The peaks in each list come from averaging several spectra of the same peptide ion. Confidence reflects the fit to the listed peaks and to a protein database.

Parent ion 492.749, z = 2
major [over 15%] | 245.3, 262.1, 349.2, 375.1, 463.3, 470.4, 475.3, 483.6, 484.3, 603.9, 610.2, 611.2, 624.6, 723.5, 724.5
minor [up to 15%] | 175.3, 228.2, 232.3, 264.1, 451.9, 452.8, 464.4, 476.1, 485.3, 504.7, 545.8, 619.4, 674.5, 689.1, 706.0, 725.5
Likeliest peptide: FNLFNSSR (99%)
Theoretical neutral mass: 983.4825 Da
Protein match: Respiratory nitrate reductase 2 beta chain (narY, P19318)
Organism: Escherichia coli
Order taken from the database: F1-N2
Ions assigned: {"175.3": "y_1", "232.3": "y_4++", "262.1": "y_2 or b_2", "349.2": "y_3", "375.1": "b_3", "463.3": "y_4", "464.4": "y_4 isotope", "483.6": "precursor-H2O++", "610.2": "y_5", "611.2": "y_5 isotope", "619.4": "b_5-NH3", "723.5": "y_6", "724.5": "y_6 isotope"}

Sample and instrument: The material is from Escherichia coli. Peptides were fragmented with CID. Fragments were measured at unit resolution, so match them within 0.5 m/z.